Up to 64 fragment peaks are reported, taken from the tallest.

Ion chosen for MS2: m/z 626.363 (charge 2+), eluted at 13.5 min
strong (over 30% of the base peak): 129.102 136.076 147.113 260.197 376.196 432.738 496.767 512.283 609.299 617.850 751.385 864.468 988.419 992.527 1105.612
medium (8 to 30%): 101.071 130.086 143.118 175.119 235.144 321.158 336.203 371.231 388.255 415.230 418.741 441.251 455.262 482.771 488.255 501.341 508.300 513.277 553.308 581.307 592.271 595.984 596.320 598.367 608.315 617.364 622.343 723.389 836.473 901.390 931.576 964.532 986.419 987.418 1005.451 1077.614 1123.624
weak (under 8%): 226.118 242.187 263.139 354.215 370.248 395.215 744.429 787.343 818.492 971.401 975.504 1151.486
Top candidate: RTHLNELQLK
Confidence: 99%
Theoretical neutral mass: 1250.7095 Da; Matched intensity: 59%; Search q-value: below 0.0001; Organism: Akkermansia muciniphila; Neutral mass: 1250.711 Da; Residues whose order the peaks leave open: R1-H3
Explained peaks: 496.77 (b8²⁺) | 992.53 (b8) | 864.47 (b7) | 617.85 (precursor-NH3²⁺) | 129.10 (y1-H2O) | 751.39 (b6) | 376.20 (b6²⁺) | 147.11 (y1) | 432.74 (b7²⁺) | 260.20 (y2) | 1105.61 (b9) | 1077.61 (y9-H2O) | 101.07 (Q immonium) | 130.09 (y1-NH3) | 553.31 (b9²⁺) | 964.53 (a8) | 836.47 (a7) | 371.23 (y3-NH3) | 508.30 (b4) | 501.34 (y4) | 388.26 (y3) | 622.34 (b5) | 488.26 (b8-NH3²⁺) | 723.39 (a6) | 395.22 (b3) | 744.43 (y6) | 242.19 (y2-H2O) | 975.50 (b8-NH3)

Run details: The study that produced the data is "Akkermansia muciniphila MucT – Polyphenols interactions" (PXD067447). Origin (species): Akkermansia muciniphila ATCC BAA-835. Sample conditions: strain: MucT (ATCC BAA-835); material: cells; medium: basal medium; treatment: vehicle control; time: 21 h. enzyme=trypsin. Fragmentation by HCD; spectra measured on Orbitrap Exploris 480.